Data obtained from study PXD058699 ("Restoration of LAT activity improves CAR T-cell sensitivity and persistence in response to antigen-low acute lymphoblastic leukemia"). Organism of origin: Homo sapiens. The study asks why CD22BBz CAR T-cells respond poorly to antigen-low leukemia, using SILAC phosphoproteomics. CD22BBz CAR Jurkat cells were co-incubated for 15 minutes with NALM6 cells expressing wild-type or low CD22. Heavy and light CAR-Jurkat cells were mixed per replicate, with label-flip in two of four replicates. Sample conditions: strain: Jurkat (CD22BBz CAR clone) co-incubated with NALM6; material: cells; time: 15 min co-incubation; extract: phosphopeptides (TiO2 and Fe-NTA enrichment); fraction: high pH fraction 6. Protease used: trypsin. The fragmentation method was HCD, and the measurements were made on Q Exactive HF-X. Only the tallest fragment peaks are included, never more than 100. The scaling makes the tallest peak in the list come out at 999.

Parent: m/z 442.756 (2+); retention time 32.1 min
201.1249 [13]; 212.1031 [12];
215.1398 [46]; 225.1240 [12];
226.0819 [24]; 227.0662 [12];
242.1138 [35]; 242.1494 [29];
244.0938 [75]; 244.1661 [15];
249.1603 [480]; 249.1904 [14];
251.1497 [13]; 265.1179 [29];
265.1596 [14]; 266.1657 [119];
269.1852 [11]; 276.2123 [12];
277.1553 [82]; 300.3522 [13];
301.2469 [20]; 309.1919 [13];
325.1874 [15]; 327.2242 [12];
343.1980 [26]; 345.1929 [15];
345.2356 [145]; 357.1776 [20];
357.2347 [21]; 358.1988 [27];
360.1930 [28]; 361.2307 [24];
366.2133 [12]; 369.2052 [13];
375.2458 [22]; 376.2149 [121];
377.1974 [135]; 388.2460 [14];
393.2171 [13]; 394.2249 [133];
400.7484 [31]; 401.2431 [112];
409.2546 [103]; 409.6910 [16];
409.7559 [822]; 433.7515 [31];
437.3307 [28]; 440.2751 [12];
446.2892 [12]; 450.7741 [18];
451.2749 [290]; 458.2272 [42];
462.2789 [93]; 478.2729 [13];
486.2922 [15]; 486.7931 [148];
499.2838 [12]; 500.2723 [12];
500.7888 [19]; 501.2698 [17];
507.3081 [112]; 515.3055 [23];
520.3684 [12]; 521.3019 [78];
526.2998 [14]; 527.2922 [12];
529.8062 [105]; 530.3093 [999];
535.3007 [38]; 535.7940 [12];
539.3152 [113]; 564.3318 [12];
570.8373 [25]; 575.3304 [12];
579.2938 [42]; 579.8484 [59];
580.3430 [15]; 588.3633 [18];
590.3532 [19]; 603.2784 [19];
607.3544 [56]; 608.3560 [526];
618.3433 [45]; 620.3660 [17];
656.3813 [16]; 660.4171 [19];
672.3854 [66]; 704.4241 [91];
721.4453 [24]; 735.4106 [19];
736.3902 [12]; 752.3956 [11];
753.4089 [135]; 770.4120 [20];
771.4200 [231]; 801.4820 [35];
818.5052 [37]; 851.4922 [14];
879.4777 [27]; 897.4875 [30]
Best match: LYTLQDK(+4.03)
Certainty: high, 99%
Mods: a SILAC label on K7
Chemical formula: C40H61[2H]4N9O13
Monoisotopic mass: 883.4953 Da
Bond coverage: 5 of 6
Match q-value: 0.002
Stretches of unproven order: D6-K7
Peaks accounted for:
* 266.1657 = y2
* 394.2249 = y3
* 507.3081 = y4
* 608.3560 = y5
* 771.4200 = y6
* 277.1553 = b2
* 376.2149 = y3-H2O
* 377.1974 = y3-NH3
* 753.4089 = y6-H2O
* 360.1930 = b3-H2O
* 249.1603 = a2
* 433.7515 = precursor-H2O^2
* 325.1874 = int. TLQ-H2O
* 343.1980 = int. TLQ
* 357.1776 = int. LQD
* 458.2272 = int. TLQD